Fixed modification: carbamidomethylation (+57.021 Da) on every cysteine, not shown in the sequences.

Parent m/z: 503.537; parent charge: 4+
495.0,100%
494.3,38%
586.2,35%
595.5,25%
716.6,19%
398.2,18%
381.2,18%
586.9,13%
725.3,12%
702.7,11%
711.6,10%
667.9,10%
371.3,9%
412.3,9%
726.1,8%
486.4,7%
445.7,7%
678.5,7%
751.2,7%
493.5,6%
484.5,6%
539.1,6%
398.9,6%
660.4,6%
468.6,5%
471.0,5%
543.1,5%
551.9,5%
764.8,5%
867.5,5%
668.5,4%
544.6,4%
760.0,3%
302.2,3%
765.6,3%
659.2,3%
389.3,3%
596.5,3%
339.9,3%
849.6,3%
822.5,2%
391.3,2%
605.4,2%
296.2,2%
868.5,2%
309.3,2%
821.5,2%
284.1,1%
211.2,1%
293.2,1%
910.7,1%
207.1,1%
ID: K[+8.0142]EILQAMR[+10.0083]VGVWAPTQR[+10.0083]
Est. probability: 0.80
Explained peaks: 495.0 = b8++, 544.6 = b9++, 595.5 = y10++, 822.5 = b7+, 867.5 = y7+, 868.5 = y7+ M+1

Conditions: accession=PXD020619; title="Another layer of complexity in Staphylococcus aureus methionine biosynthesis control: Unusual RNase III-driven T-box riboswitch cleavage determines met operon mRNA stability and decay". Taxon: Staphylococcus aureus subsp. aureus str. Newman. The sample: strain: Newman; material: cells; medium: chemically defined medium without methionine; treatment: methionine addition after methionine deprivation; dose: 10 mM methionine. Protease for the digest: trypsin. Fragments were measured at unit resolution, so match them within 0.5 m/z.